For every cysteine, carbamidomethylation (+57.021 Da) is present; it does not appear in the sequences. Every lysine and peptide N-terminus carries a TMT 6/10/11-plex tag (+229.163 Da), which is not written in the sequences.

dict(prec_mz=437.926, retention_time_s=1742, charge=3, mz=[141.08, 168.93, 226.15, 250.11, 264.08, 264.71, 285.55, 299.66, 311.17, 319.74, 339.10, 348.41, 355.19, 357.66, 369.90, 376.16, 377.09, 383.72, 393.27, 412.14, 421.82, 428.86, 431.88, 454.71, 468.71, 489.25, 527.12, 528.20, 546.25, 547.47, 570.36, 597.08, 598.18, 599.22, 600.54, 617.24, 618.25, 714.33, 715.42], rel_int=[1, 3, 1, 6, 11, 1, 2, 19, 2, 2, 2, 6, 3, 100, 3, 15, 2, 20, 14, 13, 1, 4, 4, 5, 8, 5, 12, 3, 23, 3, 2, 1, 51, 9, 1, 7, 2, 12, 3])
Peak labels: 376.16 y1; 489.25 y2; 546.25 y3; 617.24 y4; 714.33 y5; 357.66 y5++; 393.27 y6++; 527.12 b2; 264.08 b2++; 598.18 b3; 299.66 b3++; 383.72 b5++; 412.14 b6++; 468.71 b7++; 339.10 b4-H2O++; 377.09 y1 isotope; 599.22 b3 isotope; 618.25 y4 isotope; 715.42 y5 isotope
Sequence: CHAPAGLK
Conf.: high
Monoisotopic mass: 1310.7535 Da; Explained intensity: 86%; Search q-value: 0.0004; Neutral mass: 1310.756 Da; Stretches of unproven order: C1-H2

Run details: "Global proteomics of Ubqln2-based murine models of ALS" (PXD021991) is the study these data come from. The study's record names Homo sapiens and Mus musculus. Sample conditions: material: hippocampus; tmt channels: Ubqln2 knockout and wild type littermates mixed; method: TMT10-plex SPS-MS3, Orbitrap Fusion; fraction: 9. Peptides were produced with trypsin as the protease. MS/MS fragmentation: CID. Fragment masses are of low resolution, good to about 0.5 m/z.